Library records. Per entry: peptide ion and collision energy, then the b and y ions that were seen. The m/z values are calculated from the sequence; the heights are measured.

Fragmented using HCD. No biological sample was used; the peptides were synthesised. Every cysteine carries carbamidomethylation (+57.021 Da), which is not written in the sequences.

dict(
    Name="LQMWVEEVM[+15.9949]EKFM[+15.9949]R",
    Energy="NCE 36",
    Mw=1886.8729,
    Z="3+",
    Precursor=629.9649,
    mz=np.array([175.119, 242.150, 322.154, 373.190, 437.202, 469.223, 486.736, 551.257, 597.318, 615.778, 665.312, 726.360, 758.352, 823.872, 873.396, 972.464, 1101.507, 1230.549, 1329.618]),
    abundance=np.array([14, 100, 5, 9, 2, 11, 10, 7, 11, 15, 15, 28, 6, 2, 12, 8, 10, 12, 3]),
    assignment=["y1", "b2", "y2", "b3", "y6²⁺", "y3", "y7²⁺", "y8²⁺", "y4", "y9²⁺", "y10²⁺", "y5", "y11²⁺", "y12²⁺", "y6", "y7", "y8", "y9", "y10"]
)

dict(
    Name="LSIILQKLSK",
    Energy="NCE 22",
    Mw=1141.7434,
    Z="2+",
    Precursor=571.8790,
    mz=np.array([147.113, 201.123, 234.145, 314.207, 347.229, 415.279, 427.292, 471.821, 475.324, 515.337, 603.382, 716.466, 829.551, 909.613, 942.635, 996.645]),
    abundance=np.array([30, 29, 26, 23, 17, 16, 24, 100, 6, 41, 38, 85, 77, 25, 25, 23]),
    assignment=["y1", "b2", "y2", "b3", "y3", "y7²⁺", "b4", "y8²⁺", "y4", "y9²⁺", "y5", "y6", "y7", "b8", "y8", "b9"]
)

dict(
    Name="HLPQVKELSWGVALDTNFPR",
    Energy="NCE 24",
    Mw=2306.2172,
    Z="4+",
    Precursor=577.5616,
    mz=np.array([175.119, 251.150, 272.172, 375.182, 419.240, 425.900, 431.725, 458.922, 467.243, 473.279, 476.262, 482.602, 533.283, 575.330, 578.305, 592.321, 609.835, 630.335, 634.331, 638.346, 679.358, 687.880, 723.399, 749.358, 779.941, 837.454, 862.442, 933.479]),
    abundance=np.array([2, 23, 12, 3, 10, 4, 9, 6, 10, 7, 4, 13, 14, 15, 100, 7, 3, 7, 27, 56, 10, 38, 40, 71, 3, 7, 30, 21]),
    assignment=["y1", "b2", "y2", "y6²⁺", "y3", "b11³⁺", "y7²⁺", "b12³⁺", "y8²⁺", "b8²⁺", "b4", "b13³⁺", "y4", "b5", "y15³⁺", "b16³⁺", "b10²⁺", "b17³⁺", "y5", "b11²⁺", "b18³⁺", "b12²⁺", "b13²⁺", "y6", "b14²⁺", "b15²⁺", "y7", "y8"]
)

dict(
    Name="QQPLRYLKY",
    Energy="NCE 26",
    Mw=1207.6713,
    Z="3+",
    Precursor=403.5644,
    mz=np.array([182.081, 257.124, 293.665, 310.176, 312.185, 371.716, 393.716, 423.260, 428.258, 450.259, 476.784, 514.306, 540.814, 586.324, 742.425, 855.509, 899.510, 952.561]),
    abundance=np.array([13, 3, 1, 5, 1, 10, 1, 1, 7, 2, 100, 14, 1, 2, 1, 1, 1, 1]),
    assignment=["y1", "b2", "y4²⁺", "y2", "b5²⁺", "y5²⁺", "b6²⁺", "y3", "y6²⁺", "b7²⁺", "y7²⁺", "b8²⁺", "y8²⁺", "y4", "y5", "y6", "b7", "y7"]
)

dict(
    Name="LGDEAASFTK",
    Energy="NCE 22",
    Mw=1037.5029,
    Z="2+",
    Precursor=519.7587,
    mz=np.array([147.113, 171.113, 248.160, 286.140, 395.229, 415.182, 434.706, 482.261, 486.219, 553.298, 557.257, 624.335, 753.378, 868.405, 892.405, 925.426]),
    abundance=np.array([24, 73, 12, 36, 12, 42, 21, 46, 25, 74, 14, 77, 39, 67, 9, 100]),
    assignment=["y1", "b2", "y2", "b3", "y3", "b4", "y8²⁺", "y4", "b5", "y5", "b6", "y6", "y7", "y8", "b9", "y9"]
)

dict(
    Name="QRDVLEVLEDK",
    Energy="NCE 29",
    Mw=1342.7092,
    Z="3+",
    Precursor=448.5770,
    mz=np.array([147.113, 200.601, 250.135, 252.637, 262.140, 302.171, 371.198, 391.182, 400.194, 499.262, 504.266, 603.335, 608.333, 612.346, 732.377, 741.389, 840.457]),
    abundance=np.array([19, 2, 5, 3, 44, 3, 2, 24, 26, 100, 55, 41, 2, 38, 34, 50, 8]),
    assignment=["y1", "b3²⁺", "b4²⁺", "y4²⁺", "y2", "y5²⁺", "b6²⁺", "y3", "b3", "b4", "y4", "y5", "y10²⁺", "b5", "y6", "b6", "b7"]
)

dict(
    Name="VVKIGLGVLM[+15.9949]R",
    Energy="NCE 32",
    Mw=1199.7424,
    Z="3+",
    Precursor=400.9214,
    mz=np.array([175.119, 199.144, 218.123, 267.657, 322.154, 327.239, 352.710, 435.238, 497.345, 501.810, 534.307, 551.344, 591.328, 610.429, 667.450, 704.412, 761.434, 766.519, 874.518]),
    abundance=np.array([39, 16, 13, 3, 32, 1, 1, 100, 12, 28, 14, 7, 50, 2, 17, 6, 56, 2, 40]),
    assignment=["y1", "b2", "y3²⁺", "y4²⁺", "y2", "b3", "y6²⁺", "y3", "b5", "y9²⁺", "y4", "y10²⁺", "y5", "b6", "b7", "y6", "y7", "b8", "y8"]
)

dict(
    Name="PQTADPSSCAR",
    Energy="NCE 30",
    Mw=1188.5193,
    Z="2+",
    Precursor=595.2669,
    mz=np.array([175.119, 226.119, 246.156, 327.166, 339.155, 396.669, 398.203, 406.187, 493.219, 513.230, 546.741, 580.251, 610.283, 677.304, 792.331, 863.368, 964.415, 1092.474]),
    abundance=np.array([2, 44, 1, 12, 4, 1, 3, 1, 2, 23, 2, 3, 1, 100, 15, 17, 57, 7]),
    assignment=["y1", "b2", "y2", "b3", "y6²⁺", "y7²⁺", "b4", "y3", "y4", "b5", "y10²⁺", "y5", "b6", "y6", "y7", "y8", "y9", "y10"]
)

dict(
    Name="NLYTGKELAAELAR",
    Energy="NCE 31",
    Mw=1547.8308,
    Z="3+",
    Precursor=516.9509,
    mz=np.array([175.119, 228.134, 246.156, 280.164, 359.240, 391.198, 403.706, 488.283, 492.245, 500.793, 529.304, 559.320, 579.828, 630.357, 652.348, 661.359, 677.362, 717.901, 743.441, 806.404, 872.484, 919.488, 990.525, 1000.579, 1057.600]),
    abundance=np.array([10, 25, 7, 3, 19, 11, 1, 24, 1, 10, 22, 47, 44, 49, 16, 100, 1, 4, 29, 8, 36, 3, 1, 3, 11]),
    assignment=["y1", "b2", "y2", "y5²⁺", "y3", "b3", "b7²⁺", "y4", "b4", "y9²⁺", "y10²⁺", "y5", "y11²⁺", "y6", "b12²⁺", "y12²⁺", "b6", "y13²⁺", "y7", "b7", "y8", "b8", "b9", "y9", "y10"]
)

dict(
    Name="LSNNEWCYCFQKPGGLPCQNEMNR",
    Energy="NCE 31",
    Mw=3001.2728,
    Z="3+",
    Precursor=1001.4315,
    mz=np.array([175.119, 201.123, 289.162, 315.166, 420.202, 429.209, 524.719, 549.245, 558.252, 663.288, 686.808, 744.331, 750.856, 888.419, 904.362, 951.377, 968.435, 1048.430, 1049.966, 1129.982, 1161.514, 1218.535, 1223.021, 1275.557, 1344.564, 1372.610, 1500.705]),
    abundance=np.array([15, 8, 4, 3, 9, 9, 19, 4, 13, 9, 10, 5, 19, 5, 3, 10, 12, 78, 9, 15, 6, 6, 11, 12, 3, 100, 10]),
    assignment=["y1", "b2", "y2", "b3", "y3", "b4", "y8²⁺", "y4", "b5", "y5", "y12²⁺", "b6", "y13²⁺", "y15²⁺", "b7", "y7", "y16²⁺", "y8", "y17²⁺", "y18²⁺", "y9", "y10", "y19²⁺", "y11", "y21²⁺", "y12", "y13"]
)

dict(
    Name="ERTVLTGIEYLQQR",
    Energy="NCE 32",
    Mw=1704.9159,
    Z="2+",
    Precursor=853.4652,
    mz=np.array([175.119, 286.151, 303.178, 387.199, 431.236, 486.267, 500.277, 544.320, 581.809, 599.351, 700.399, 707.383, 757.420, 788.944, 836.426, 870.504, 949.510, 999.547, 1006.532, 1107.579, 1162.610, 1220.663, 1275.694, 1319.732, 1403.753, 1420.779, 1531.812]),
    abundance=np.array([30, 34, 9, 8, 5, 4, 4, 5, 2, 7, 5, 31, 6, 100, 19, 11, 7, 38, 34, 39, 18, 27, 18, 16, 18, 29, 13]),
    assignment=["y1", "b2", "y2", "b3", "y3", "b4", "b9²⁺", "y4", "b10²⁺", "b5", "b6", "y5", "b7", "y13²⁺", "y6", "b8", "y7", "b9", "y8", "y9", "b10", "y10", "b11", "y11", "b12", "y12", "b13"]
)

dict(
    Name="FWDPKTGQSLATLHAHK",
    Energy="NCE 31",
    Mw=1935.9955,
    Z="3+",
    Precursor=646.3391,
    mz=np.array([147.113, 284.172, 334.155, 353.703, 355.209, 449.182, 492.268, 524.248, 580.790, 605.352, 632.344, 696.391, 706.399, 744.918, 777.437, 802.431, 890.521, 895.952, 977.553, 1047.489, 1162.633, 1263.680]),
    abundance=np.array([29, 26, 39, 4, 15, 19, 16, 5, 3, 5, 4, 5, 30, 100, 39, 21, 5, 4, 11, 4, 6, 4]),
    assignment=["y1", "y2", "b2", "y6²⁺", "y3", "b3", "y4", "b9²⁺", "b10²⁺", "y5", "y12²⁺", "y13²⁺", "y6", "y14²⁺", "y7", "y15²⁺", "y8", "b16²⁺", "y9", "b9", "y11", "y12"]
)

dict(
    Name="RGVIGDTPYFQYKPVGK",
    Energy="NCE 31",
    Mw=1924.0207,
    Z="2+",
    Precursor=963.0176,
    mz=np.array([147.113, 204.134, 303.203, 398.719, 400.255, 426.282, 480.251, 483.304, 528.350, 553.785, 598.331, 617.814, 691.414, 699.378, 763.394, 811.920, 819.472, 861.454, 889.965, 959.495, 966.541, 1106.563, 1226.657, 1234.621, 1327.704, 1397.685, 1525.780]),
    abundance=np.array([3, 33, 9, 3, 100, 3, 3, 2, 12, 3, 57, 2, 4, 16, 1, 14, 1, 3, 1, 21, 1, 14, 2, 22, 5, 17, 39]),
    assignment=["y1", "y2", "y3", "b8²⁺", "y4", "b4", "b9²⁺", "b5", "y5", "b10²⁺", "b6", "b11²⁺", "y6", "b7", "b13²⁺", "b14²⁺", "y7", "b15²⁺", "b16²⁺", "b9", "y8", "b10", "y10", "b11", "y11", "b12", "b13"]
)